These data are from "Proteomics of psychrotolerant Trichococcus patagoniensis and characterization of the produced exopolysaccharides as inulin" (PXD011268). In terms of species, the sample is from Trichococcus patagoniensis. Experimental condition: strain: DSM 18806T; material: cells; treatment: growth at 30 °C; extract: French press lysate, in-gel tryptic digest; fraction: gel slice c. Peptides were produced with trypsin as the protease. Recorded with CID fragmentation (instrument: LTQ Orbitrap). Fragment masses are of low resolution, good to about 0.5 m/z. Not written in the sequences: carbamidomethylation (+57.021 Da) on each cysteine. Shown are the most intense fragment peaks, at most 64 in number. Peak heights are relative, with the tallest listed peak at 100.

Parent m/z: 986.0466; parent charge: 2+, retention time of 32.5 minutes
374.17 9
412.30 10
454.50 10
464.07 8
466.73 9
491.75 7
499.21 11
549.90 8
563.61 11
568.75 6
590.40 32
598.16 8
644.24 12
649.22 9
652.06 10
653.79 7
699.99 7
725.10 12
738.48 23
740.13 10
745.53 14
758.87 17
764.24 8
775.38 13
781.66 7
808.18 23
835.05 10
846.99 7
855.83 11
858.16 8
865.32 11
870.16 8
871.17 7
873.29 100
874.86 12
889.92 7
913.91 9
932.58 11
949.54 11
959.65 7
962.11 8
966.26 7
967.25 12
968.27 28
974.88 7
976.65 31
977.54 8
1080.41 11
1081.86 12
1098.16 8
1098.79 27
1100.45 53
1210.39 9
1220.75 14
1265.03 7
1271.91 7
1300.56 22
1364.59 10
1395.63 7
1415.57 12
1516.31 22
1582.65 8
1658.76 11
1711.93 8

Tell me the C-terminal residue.
Lysine (K).

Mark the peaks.
* 590.40 = y5
* 740.13 = b7-H2O
* 758.87 = y14++
* 808.18 = y15++
* 873.29 = y8
* 967.25 = b9-H2O
* 968.27 = b9-NH3 or y9-H2O
* 976.65 = precursor-H2O++
* 1080.41 = b10-H2O
* 1100.45 = y10
* 1300.56 = y12
* 1364.59 = b13-NH3
* 1415.57 = y13
* 1711.93 = y16-NH3

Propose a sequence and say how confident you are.
ELIVTDSINIPADKVSEK (confidence 90%)

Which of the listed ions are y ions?
y5, y8, y10, y12, y13, y14 and y15.